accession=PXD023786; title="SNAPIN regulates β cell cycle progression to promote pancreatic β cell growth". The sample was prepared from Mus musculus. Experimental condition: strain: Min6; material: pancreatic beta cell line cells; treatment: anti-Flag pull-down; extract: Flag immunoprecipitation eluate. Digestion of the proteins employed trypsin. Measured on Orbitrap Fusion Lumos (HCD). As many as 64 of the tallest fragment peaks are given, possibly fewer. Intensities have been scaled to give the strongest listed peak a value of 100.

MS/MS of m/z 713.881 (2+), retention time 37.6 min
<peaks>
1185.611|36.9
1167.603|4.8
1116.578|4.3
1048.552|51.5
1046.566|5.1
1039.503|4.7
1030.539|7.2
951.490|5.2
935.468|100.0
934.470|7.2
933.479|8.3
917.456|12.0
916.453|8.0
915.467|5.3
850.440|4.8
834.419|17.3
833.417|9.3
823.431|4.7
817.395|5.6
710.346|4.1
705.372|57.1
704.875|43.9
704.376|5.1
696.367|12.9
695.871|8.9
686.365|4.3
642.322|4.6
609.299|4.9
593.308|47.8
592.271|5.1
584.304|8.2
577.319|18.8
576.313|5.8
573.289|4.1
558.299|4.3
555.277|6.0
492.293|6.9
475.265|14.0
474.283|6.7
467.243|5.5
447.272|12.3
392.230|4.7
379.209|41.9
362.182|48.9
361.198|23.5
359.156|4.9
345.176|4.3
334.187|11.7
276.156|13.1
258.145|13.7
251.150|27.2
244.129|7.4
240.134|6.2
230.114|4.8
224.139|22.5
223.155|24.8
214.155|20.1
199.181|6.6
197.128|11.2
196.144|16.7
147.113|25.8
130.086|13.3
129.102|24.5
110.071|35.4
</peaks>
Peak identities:
mz,ion
147.113,y1 +K
276.156,y2 +E
577.319,y5 +TLS
834.419,y7 +QE
935.468,y8 +T
1048.552,y9 +I
1185.611,y10 +H
593.308,y10^2
379.209,b3 +QLH
492.293,b4 +I
850.440,b7 +TQE
951.490,b8 +T
129.102,y1-18
130.086,y1-17
258.145,y2-18
345.176,y3-18
817.395,y7-17
917.456,y8-18
1030.539,y9-18
1167.603,y10-18
584.304,y10-18^2
224.139,b2-18
362.182,b3-17
474.283,b4-18
475.265,b4-17
704.376,b6-17
833.417,b7-17
933.479,b8-18
934.470,b8-17
467.243,b8-18^2
1046.566,b9-18
214.155,a2
704.875,precursor-18^2
705.372,precursor-17^2
223.155,int. LH-28
230.114,int. TQ
251.150,int. LH
359.156,int. TQE
110.071,immonium H
Peptide candidates:
  QLHITQETLSEK 0.98
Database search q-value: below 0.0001
Organism: Mus musculus
Precursor neutral mass: 1425.747 Da
Order taken from the database: Q1-L2, Q6-E7, L9-S10